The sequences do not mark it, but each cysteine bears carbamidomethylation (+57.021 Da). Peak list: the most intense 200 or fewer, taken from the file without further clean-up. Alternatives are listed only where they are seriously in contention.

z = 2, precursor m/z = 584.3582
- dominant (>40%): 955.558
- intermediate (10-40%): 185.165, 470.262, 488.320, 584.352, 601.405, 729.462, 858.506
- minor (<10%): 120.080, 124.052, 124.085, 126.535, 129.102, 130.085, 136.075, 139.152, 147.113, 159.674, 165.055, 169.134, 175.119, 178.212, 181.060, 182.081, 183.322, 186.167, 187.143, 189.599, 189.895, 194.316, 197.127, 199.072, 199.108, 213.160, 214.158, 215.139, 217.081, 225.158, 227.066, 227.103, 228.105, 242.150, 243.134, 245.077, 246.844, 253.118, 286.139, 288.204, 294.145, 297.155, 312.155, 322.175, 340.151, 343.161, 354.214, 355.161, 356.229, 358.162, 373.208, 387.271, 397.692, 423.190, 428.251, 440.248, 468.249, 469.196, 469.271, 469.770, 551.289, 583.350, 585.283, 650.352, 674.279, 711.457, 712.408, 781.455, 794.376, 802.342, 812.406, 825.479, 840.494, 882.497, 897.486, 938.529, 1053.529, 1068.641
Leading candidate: VLPEQITVLR [99%]
Modified residues: none | Mass error: -0.4 ppm | Explained intensity: 73% | Bond coverage: 9 of 9 | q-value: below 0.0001 | Protein match: Piwi-like protein Siwi (LOC113497222, A0A7E5VWI4) | Species: Trichoplusia ni
Peak labels: 955.558 is y8, 729.462 is y6, 858.506 is y7, 185.165 is a2, 601.405 is y5, 488.320 is y4, 227.103 is internal-PE, 355.161 is internal-PEQ, 199.108 is internal-PE-CO, 213.160 is b2, 175.119 is y1, 468.249 is internal-LPEQ, 469.770 is y8-NH3 2+, 288.204 is y2, 1068.641 is y9, 840.494 is y7-H2O, 356.229 is y6-H2O 2+, 387.271 is y3, 197.127 is internal-IT-H2O, 186.167 is a2 isotope, 187.143 is internal-IT-CO, 938.529 is y8-NH3, 215.139 is internal-IT, 711.457 is y6-H2O, 242.150 is internal-QI, 228.105 is internal-PE isotope

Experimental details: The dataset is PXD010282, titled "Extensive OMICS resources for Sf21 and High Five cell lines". Organisms in this study: Spodoptera frugiperda and Trichoplusia ni. Recorded for this sample: strain: High Five; material: cells; extract: tryptic peptides, high pH reversed-phase prefractionated; method: MaxQuant Andromeda peak list, HCD FTMS. Enzymatic digestion was performed using trypsin. Fragment m/z values are singly charged equivalents where a charge could be assigned, and as recorded otherwise.